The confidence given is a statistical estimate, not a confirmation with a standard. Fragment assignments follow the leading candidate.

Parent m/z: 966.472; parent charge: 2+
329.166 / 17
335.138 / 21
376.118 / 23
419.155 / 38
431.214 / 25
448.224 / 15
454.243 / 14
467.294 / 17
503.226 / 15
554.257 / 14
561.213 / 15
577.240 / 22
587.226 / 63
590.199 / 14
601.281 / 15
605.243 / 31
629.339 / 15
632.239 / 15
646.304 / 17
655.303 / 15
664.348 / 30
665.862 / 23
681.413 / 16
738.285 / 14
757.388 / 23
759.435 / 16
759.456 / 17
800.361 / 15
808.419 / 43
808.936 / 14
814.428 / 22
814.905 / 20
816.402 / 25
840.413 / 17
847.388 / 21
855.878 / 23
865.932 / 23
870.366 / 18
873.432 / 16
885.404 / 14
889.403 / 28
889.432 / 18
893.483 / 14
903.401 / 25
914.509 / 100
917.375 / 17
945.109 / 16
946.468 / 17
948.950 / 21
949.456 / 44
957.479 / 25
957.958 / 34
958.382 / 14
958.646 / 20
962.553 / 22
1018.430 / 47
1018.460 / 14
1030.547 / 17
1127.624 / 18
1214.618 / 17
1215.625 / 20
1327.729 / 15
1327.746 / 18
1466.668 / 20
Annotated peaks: 467.294 [y4], 914.509 [y8], 1214.618 [y11], 1327.729 [y12], 664.348 [y12++], 757.388 [y13++], 419.155 [b4], 605.243 [b5], 903.401 [b8], 1018.430 [b9], 587.226 [b5-H2O], 885.404 [b8-H2O], 577.240 [a5], 957.479 [prec-H2O++], 957.958 [prec-NH3++], 448.224 [internal PHNV], 1215.625 [y11 iso1]
Putative peptide: AMDTWLNADPHNVVVLH [about even]
Precursor neutral mass: 1930.929 Da

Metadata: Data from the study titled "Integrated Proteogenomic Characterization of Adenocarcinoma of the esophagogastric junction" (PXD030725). Species sampled: Homo sapiens. Conditions of this sample: material: esophagogastric junction tissue. Cleaved with trypsin. The instrument used was autoflex.